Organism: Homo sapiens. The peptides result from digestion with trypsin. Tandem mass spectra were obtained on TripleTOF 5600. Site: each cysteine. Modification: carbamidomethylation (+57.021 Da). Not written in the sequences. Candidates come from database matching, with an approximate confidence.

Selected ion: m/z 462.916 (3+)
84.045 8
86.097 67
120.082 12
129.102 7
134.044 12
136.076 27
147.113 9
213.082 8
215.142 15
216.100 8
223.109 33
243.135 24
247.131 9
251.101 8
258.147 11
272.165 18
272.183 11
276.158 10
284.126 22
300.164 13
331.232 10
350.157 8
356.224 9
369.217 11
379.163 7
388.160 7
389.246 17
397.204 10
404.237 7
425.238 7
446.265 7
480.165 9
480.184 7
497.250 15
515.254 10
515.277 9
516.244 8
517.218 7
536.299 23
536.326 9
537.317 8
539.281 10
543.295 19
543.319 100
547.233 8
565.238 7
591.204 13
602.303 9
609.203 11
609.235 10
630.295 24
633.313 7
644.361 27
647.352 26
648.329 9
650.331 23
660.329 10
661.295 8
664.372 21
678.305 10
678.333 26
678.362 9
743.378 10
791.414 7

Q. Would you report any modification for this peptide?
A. None.

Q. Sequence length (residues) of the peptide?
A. Its length is 12 residues.

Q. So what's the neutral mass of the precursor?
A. Mass (neutral) 1385.726 Da, computed as (m/z − 1.00728) × 3.

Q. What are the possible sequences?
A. LEICNLTPDALK (secure, 99%)

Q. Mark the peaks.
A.
immonium E-H2O	84.045
immonium L/I	86.097
y1-H2O	129.102
y1	147.113
a2	215.142
b2	243.135
y5++	272.165
internal PDA	284.126
y3	331.232
b3	356.224
y4	446.265
b4	516.244
y5	543.319
a5	602.303
b5	630.295
y6	644.361
b6	743.378

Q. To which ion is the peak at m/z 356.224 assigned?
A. m/z 356.224 is labelled b3, which refers to the first 3 residues (LEI), charge 1+.

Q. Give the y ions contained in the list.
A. y1, y3, y4, y5 and y6.

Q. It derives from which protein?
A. Calpain-1 catalytic subunit (CAPN1, P07384), residues 348 to 359.

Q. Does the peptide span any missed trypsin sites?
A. Missed sites: 0.